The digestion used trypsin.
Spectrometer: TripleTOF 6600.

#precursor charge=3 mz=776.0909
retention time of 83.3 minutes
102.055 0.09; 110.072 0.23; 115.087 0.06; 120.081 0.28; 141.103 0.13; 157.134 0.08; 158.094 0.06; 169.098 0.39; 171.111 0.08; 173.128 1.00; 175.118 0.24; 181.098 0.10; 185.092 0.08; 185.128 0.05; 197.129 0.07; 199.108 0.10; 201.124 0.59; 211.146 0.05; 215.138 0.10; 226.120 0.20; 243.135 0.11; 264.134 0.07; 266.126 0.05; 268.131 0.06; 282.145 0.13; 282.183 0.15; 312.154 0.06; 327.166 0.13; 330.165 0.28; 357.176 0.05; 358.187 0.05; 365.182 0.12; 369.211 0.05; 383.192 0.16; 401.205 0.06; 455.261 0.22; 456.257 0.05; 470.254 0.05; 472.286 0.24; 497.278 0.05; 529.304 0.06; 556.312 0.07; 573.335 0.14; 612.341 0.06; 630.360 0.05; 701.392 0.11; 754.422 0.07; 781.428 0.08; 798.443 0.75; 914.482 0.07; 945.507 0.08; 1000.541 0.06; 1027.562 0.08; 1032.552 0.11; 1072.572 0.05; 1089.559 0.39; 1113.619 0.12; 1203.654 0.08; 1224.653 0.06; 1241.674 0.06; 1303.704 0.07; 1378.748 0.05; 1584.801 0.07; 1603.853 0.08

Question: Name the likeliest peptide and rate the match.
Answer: SLELPALPTTTIGSFPQTPSIR
Match confidence: 0.99
Other candidates: none

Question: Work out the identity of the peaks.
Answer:
  102.055 immonium E
  120.081 immonium F
  141.103 internal PA-CO
  157.134 internal AL-CO
  158.094 y1-NH3
  169.098 internal PA
  171.111 internal IG
  173.128 a2
  175.118 y1
  181.098 internal PT-H2O
  185.092 internal PS
  185.128 internal AL
  197.129 internal TI-H2O
  199.108 internal PT
  201.124 b2
  211.146 internal LP
  215.138 internal TI
  226.120 internal PQ
  243.135 internal LE
  282.183 internal LPA
  312.154 b3-H2O
  327.166 internal PQT
  330.165 b3
  401.205 internal PTTT
  455.261 y4-NH3
  472.286 y4
  556.312 y5-NH3
  573.335 y5
  701.392 y6
  781.428 y7-NH3
  798.443 y7
  945.507 y8
  1032.552 y9
  1089.559 y10
  1303.704 y12

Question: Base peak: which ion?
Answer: The peak at m/z 173.128 comes from a2, that is, the first 2 residues (SL), charge 1+, minus CO.

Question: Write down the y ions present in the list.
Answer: y1, y4, y5, y6, y7, y8, y9, y10 and y12.

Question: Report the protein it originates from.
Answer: 5-methyltetrahydropteroyltriglutamate--homocysteine methyltransferase (metE, Q8NRB3), residues 407 to 428.